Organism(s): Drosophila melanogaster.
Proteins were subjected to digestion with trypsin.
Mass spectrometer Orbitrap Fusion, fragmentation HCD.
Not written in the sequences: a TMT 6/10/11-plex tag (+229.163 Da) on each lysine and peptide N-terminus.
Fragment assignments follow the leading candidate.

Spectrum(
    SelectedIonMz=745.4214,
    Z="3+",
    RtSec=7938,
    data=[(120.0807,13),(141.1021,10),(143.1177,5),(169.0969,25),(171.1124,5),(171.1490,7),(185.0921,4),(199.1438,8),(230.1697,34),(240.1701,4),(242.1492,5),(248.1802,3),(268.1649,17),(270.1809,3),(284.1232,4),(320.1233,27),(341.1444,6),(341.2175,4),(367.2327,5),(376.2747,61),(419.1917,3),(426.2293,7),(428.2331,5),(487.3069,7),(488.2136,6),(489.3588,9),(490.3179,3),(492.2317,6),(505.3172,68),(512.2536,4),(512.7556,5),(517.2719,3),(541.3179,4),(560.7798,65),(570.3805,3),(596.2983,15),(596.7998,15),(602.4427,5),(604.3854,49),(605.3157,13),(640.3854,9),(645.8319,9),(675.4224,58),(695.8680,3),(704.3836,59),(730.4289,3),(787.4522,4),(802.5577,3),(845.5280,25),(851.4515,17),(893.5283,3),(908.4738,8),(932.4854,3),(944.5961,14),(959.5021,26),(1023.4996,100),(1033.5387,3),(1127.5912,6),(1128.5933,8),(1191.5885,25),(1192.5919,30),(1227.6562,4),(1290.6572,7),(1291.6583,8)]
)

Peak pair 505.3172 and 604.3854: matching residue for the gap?
That is a gap of 99.0682, so it matches valine (V) (residue mass 99.0684).

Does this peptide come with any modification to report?
Yes. Modification(s): oxidation on M1.

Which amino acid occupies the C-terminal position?
K, that is, lysine.

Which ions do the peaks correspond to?
y1 (376.2747), y2 (505.3172), y3 (604.3854), y4 (675.4224), y6 (845.5280), y7 (944.5961), b2 (492.2317), b3 (605.3157), b4 (704.3836), b5 (851.4515), b6 (908.4738), b7 (1023.4996), b9 (1191.5885), b10 (1290.6572), y2-H2O (487.3069), b2-CH4SO (428.2331), b3-CH4SO (541.3179), b4-CH4SO (640.3854), b5-CH4SO (787.4522), b7-CH4SO (959.5021), b9-CH4SO (1127.5912), internal PA-CO (141.1021), internal AV-CO (143.1177), internal PA (169.0969), internal AV (171.1124), internal VV-CO (171.1490), internal VV (199.1438), internal VAA (242.1492), internal PAV (268.1649), internal AVV (270.1809), internal DPA (284.1232), internal FGD (320.1233), internal GDPA (341.1444), internal VVAA (341.2175), internal PAVV (367.2327), internal VFGD (419.1917), Imm-F (120.0807), intact tag (230.1697), b9-CH4SO isotope (1128.5933), b9 isotope (1192.5919), b10 isotope (1291.6583)

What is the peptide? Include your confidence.
* M[+15.9949]DLVFGDPAVVVAAVEK (99%)